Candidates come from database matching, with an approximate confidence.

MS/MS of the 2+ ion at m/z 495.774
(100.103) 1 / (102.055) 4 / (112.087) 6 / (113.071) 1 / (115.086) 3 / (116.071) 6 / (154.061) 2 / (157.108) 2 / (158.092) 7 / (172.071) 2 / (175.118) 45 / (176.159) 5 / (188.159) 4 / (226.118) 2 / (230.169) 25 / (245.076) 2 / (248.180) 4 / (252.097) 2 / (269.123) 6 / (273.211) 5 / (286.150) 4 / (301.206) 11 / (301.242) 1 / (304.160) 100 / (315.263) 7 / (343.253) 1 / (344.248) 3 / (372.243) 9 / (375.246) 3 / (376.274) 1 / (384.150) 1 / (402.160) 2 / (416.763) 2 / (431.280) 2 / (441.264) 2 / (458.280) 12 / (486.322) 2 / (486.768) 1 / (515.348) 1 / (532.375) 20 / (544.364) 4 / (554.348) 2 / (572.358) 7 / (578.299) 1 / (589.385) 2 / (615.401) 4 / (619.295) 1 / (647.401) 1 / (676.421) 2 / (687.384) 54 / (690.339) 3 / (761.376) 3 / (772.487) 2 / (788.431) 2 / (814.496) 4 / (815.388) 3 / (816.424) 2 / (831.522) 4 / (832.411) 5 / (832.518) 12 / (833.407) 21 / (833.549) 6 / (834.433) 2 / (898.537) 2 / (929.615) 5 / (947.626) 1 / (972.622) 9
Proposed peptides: {"[TMT6plex]-AASIDER": "95%"}
Modifications: a TMT 6/10/11-plex tag on the N-terminus | Chemical formula: C38[13C]4H72N11[15N]O15 | Bonds covered: 5 of 6 | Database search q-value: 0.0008 | Protein match: Gelsolin-like domain-containing protein (NEMVEDRAFT_v1g243391, A7S7K4) | Position in protein: 323-329 | Measured neutral mass: 989.533 Da | Order not shown by the fragments: S3-I4
Ions assigned:
304.160,y2
687.384,b5
175.118,y1
230.169,intact tag
301.206,b1
372.243,b2
158.092,y1-NH3
572.358,b4
112.087,immonium R-NH3
273.211,a1
286.150,y2-H2O
544.364,a4
102.055,immonium E
690.339,y6
344.248,a2
816.424,b6
554.348,b4-H2O
402.160,y3-NH3
245.076,int DE
441.264,b3-H2O
431.280,a3
788.431,a6
157.108,y1-H2O
486.768,prec-H2O++

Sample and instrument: Sample origin: Nematostella vectensis. Conditions of this sample: material: decellularized mesoglea (extracellular matrix). The protease here was trypsin. Instrument | Q Exactive.